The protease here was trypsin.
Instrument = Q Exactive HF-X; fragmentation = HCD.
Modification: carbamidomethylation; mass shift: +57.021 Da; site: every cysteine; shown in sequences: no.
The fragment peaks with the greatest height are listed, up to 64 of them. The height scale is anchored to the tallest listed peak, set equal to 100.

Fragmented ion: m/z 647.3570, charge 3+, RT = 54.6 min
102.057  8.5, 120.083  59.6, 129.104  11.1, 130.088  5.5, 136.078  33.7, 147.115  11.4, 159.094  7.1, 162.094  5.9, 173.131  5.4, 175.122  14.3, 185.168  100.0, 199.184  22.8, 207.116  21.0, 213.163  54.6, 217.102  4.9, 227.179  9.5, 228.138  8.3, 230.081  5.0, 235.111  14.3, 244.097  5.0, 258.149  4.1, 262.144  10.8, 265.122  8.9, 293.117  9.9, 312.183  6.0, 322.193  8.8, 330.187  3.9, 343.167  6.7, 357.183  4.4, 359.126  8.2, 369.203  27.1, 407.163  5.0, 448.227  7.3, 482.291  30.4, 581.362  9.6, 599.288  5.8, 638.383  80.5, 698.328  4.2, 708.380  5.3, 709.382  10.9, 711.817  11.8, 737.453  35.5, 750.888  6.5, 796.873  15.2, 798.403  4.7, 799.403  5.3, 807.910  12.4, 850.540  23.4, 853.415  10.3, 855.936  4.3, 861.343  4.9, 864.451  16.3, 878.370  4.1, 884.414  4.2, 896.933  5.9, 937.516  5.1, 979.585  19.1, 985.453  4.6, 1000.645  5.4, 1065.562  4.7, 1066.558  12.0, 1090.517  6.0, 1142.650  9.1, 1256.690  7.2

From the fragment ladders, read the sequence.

In neutral form, the 3+ precursor at m/z 647.3570 has a mass of 1939.049 Da.

Take water plus a proton (19.018) as the start and read the y series from the C-terminus:
y1 175.122: +156.104 = R
y2 312.183: +137.061 = H
y3 369.203: +57.020 = G
y4 482.291: +113.088 = L/I
y5 581.362: +99.071 = V
y6 638.383: +57.021 = G
y7 737.453: +99.070 = V
y8 850.540: +113.087 = L/I
y9 979.585: +129.045 = E
y10 1142.650: +163.065 = Y
y11 1256.690: +114.040 = N
Mass difference, last y ion to MH+: 683.37 = a gap that this step does not resolve

b series, N-terminal end first, starting from the mass of a proton (1.007):
b2 213.163: +212.156 = a gap (could be L/I + V, in either order)
b(n) 1090.517: +877.354 = a gap that this step does not resolve

The complement of y 1256.690 lies 471.21 from b 213.163: a gap that this step does not resolve

Putting the steps together: {212.156}{471.21}NYELVGVLGHR. This is not a full sequence. Mass does not tell L from I, so L stands for either.

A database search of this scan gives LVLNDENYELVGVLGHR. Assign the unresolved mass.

212.156 Da is LV, whose residues add up to 212.152.
471.21 Da is LNDE, whose residues add up to 471.197.
The whole peptide comes to 1939.016 Da, against 1939.049 measured.

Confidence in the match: 0.99
Fragment matches:
102.06: immonium E
136.08: immonium Y
175.12: y_1
185.17: a_2
213.16: b_2
228.14: internal LN
230.08: internal ND
244.10: internal EN
265.12: internal YE-CO
293.12: internal YE
312.18: y_2
343.17: internal LND
359.13: internal NDE
369.20: y_3
407.16: internal ENY
482.29: y_4
581.36: y_5
638.38: y_6
737.45: y_7
750.89: y_13++
799.40: y_14-NH3++
807.91: y_14++
850.54: y_8
855.94: y_15-NH3++
864.45: y_15++
979.59: y_9
1090.52: b_9
1142.65: y_10
1256.69: y_11
Likely also present: FSLGIGENHTWSYWDK, 3+, precursor 647.31. Ions: y_1 147.12, b_2 235.11, y_2 262.14, y_3 448.23, y_5 698.33, y_6 884.41, y_7 985.45